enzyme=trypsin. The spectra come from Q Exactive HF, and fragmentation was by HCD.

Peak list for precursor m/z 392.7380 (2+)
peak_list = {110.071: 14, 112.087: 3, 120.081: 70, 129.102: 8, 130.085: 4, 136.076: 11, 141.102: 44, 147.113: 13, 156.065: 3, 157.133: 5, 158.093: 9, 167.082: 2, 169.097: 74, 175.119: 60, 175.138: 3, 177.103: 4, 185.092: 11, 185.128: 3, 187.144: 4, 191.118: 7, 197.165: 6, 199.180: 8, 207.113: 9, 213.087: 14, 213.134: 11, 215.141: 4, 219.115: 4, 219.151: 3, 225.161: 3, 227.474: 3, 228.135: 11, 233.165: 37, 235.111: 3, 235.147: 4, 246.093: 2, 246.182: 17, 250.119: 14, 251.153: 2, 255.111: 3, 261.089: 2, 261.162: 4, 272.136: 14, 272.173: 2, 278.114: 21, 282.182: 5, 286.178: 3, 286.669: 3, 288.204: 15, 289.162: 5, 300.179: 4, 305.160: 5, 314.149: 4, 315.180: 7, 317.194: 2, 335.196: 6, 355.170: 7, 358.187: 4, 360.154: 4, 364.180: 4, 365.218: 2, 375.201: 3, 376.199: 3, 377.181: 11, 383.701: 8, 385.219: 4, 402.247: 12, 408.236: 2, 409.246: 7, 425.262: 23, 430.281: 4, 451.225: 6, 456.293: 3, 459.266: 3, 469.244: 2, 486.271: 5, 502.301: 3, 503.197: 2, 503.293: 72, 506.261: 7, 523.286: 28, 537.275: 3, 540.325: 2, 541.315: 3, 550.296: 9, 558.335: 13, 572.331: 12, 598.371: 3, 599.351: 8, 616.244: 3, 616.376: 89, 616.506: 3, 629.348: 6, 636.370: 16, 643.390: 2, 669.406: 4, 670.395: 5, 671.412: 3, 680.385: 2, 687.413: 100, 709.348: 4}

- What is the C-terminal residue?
  Arginine (R)

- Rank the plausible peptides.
  #1 PAITINR (confidence 99%)

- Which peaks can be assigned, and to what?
  112.087 (immonium R-NH3), 141.102 (a2), 157.133 (internal-AI-CO), 158.093 (y1-NH3), 169.097 (b2), 175.119 (y1), 185.128 (internal-AI), 187.144 (internal-IT-CO), 215.141 (internal-IT), 228.135 (internal-IN), 272.136 (y2-NH3), 282.182 (b3), 286.178 (internal-AIT), 289.162 (y2), 300.179 (y5-NH3++), 365.218 (b4-H2O), 385.219 (y3-NH3), 402.247 (y3), 486.271 (y4-NH3), 503.293 (y4), 598.371 (y5-H2O), 599.351 (y5-NH3), 616.376 (y5), 669.406 (y6-H2O), 670.395 (y6-NH3), 687.413 (y6)

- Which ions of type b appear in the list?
  b2 and b3.

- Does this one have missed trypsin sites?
  None.

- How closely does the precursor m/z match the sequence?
  The deviation from the calculated m/z of 392.7374 is +1.5 ppm.

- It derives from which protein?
  3-ketoacyl-CoA thiolase, mitochondrial (ACAA2, Q3T0R7), residues 84 to 90.